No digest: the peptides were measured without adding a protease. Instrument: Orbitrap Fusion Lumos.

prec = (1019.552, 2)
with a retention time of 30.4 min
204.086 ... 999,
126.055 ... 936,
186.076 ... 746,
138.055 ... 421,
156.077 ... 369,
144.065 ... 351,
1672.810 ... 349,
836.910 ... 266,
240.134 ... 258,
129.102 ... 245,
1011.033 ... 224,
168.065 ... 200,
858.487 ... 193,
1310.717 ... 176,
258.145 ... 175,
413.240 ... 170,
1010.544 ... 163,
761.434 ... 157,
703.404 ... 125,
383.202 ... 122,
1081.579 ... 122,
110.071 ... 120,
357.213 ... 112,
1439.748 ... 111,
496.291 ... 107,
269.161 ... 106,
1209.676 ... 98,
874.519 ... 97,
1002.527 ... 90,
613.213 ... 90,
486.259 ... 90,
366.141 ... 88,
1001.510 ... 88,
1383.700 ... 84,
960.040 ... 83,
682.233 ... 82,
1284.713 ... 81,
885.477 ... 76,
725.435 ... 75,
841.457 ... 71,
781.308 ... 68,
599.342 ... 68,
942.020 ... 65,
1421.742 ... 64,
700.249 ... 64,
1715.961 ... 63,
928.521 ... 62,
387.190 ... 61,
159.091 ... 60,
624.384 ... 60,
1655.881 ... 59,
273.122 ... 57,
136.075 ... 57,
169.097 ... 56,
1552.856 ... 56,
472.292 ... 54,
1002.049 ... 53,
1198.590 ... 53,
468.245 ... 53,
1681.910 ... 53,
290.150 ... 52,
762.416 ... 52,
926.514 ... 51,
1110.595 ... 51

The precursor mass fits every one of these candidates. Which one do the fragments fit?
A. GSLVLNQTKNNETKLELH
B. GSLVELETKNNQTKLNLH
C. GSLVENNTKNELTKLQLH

It's B: GSLVELETKNNQTKLNLH. Totals of matched b and y ions: 8 for A, 20 for B and 10 for C.

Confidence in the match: very strong, 99%
Peak identities: 110.071 (immonium H), 156.077 (y1), 240.134 (b3-H2O), 258.145 (b3), 269.161 (y2), 357.213 (b4), 383.202 (y3), 468.245 (b5-H2O), 486.259 (b5), 496.291 (y4), 599.342 (b6), 624.384 (y5), 725.435 (y6), 841.457 (y14^2), 885.477 (b16^2), 942.020 (b17^2), 1010.544 (prec-H2O^2), 1011.033 (prec-NH3^2), 1081.579 (y9), 1209.676 (y10), 1310.717 (y11), 1421.742 (y12-H2O), 1439.748 (y12), 1552.856 (y13), 1655.881 (b15), 1681.910 (y14)